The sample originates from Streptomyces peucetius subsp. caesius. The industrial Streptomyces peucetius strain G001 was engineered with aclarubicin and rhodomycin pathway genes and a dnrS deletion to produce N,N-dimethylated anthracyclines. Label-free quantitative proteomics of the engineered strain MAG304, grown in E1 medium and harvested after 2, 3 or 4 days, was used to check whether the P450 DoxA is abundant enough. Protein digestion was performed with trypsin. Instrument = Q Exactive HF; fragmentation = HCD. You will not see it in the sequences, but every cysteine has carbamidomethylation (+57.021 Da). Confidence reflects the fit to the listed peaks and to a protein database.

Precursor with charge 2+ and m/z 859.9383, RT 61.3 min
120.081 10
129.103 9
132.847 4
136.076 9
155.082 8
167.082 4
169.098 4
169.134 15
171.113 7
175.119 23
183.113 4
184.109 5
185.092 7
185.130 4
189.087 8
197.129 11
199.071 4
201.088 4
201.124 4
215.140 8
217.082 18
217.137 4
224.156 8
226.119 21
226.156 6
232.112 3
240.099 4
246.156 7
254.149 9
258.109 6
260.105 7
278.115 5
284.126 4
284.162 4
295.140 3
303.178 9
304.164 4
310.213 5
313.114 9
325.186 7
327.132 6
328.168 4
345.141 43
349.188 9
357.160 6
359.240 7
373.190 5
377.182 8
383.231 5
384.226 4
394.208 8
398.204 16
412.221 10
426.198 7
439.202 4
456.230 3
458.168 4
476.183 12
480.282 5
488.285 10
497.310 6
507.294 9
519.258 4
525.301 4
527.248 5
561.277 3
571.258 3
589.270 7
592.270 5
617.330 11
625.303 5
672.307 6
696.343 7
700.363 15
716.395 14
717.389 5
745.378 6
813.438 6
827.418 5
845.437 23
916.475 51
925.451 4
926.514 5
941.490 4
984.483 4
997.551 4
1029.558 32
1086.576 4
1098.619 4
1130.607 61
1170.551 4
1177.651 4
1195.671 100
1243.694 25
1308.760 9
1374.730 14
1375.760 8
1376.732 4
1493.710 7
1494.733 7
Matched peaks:
- 175.119: y1
- 246.156: y2
- 359.240: y3
- 488.285: y4
- 617.330: y5
- 716.395: y6
- 845.437: y7
- 916.475: y8
- 1029.558: y9
- 1130.607: y10
- 1243.694: y11
- 1374.730: y12
- 217.082: b2
- 345.141: b3
- 476.183: b4
- 589.270: b5
- 199.071: b2-H2O
- 327.132: b3-H2O
- 458.168: b4-H2O
- 571.258: b5-H2O
- 672.307: b6-H2O
- 189.087: a2
- 185.130: int LA
- 197.129: int LT-H2O
- 201.088: int AE
- 215.140: int LT
- 232.112: int QM-CO
- 240.099: int EQ-H2O
- 258.109: int EQ
- 260.105: int QM
- 373.190: int QML
Ranking:
1. SEQMLTLAEVEEIAR, secure, 99%
Molecular formula: C72H123N19O27S
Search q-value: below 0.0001
Neutral mass: 1717.862 Da